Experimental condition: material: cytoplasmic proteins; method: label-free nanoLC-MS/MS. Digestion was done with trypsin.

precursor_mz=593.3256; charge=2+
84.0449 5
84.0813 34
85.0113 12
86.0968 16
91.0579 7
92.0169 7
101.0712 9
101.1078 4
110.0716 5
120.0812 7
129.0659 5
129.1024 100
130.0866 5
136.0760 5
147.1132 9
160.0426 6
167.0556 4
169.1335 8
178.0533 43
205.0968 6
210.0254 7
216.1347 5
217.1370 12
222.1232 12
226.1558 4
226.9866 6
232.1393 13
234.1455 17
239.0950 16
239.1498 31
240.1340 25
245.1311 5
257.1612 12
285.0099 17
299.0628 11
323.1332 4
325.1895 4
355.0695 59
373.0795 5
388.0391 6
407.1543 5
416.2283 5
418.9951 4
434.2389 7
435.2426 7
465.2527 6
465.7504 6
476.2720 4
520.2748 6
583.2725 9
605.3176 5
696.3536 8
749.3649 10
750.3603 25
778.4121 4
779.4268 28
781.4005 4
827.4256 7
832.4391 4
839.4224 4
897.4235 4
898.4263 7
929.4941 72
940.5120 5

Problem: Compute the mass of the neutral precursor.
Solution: Evaluating 2 × (m/z − 1.00728) gives 1184.637 Da.

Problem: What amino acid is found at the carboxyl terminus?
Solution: Lysine (K).

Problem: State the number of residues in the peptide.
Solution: A total of 10 residues.

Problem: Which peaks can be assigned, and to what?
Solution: y1 = 147.11, y2 = 234.15, y4 = 476.27, y5 = 605.32, y7 = 832.44, y8 = 929.49, y8^2 = 465.25, b2 = 257.16, b7 = 839.42, b9^2 = 520.27, y1-H2O = 129.10, y1-NH3 = 130.09, y2-H2O = 216.13, b2-H2O = 239.15, b2-NH3 = 240.13, a1 = 101.11, internal-PNL = 325.19, internal-PNLEE = 583.27, internal-PNLEEI = 696.35, immonium E-H2O = 84.04, immonium K-NH3 = 84.08, immonium L/I = 86.10, immonium Q = 101.07, y8^2 iso1 = 465.75

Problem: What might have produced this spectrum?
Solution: KQPNLEEISK (99%)

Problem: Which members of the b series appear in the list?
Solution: b2, b7 and b9.

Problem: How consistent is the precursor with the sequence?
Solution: The m/z should be 593.3273 in theory, so the error is -2.9 ppm.